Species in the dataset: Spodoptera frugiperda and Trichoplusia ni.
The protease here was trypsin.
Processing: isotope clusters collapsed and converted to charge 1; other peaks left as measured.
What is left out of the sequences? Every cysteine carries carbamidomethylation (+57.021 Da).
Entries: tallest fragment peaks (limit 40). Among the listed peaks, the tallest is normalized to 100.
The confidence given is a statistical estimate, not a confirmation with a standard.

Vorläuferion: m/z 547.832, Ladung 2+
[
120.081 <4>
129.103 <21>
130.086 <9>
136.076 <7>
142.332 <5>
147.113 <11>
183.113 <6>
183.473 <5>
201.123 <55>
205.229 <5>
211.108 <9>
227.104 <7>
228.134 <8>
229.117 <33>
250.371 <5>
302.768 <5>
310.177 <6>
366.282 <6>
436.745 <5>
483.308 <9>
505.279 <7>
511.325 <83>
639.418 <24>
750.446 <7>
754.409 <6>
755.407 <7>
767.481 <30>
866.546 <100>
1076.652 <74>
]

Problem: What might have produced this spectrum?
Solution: EVVQKPGPIK (secure, 99%)

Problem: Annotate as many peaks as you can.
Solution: 866.546 y(8); 511.325 y(5); 201.123 a(2); 229.117 b(2); 767.481 y(7); 639.418 y(6); 129.103 y(1)-H2O; 147.113 y(1); 130.086 y(1)-NH3; 483.308 y(9)^2; 211.108 b(2)-H2O; 228.134 int. VQ; 750.446 y(7)-NH3; 310.177 b(3)-H2O

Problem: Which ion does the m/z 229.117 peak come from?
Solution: mz=229.117; ion=b(2); description=the first 2 residues (EV), charge 1+

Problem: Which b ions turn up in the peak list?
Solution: b2.

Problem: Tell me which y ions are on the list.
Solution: y1, y5, y6, y7, y8 and y9.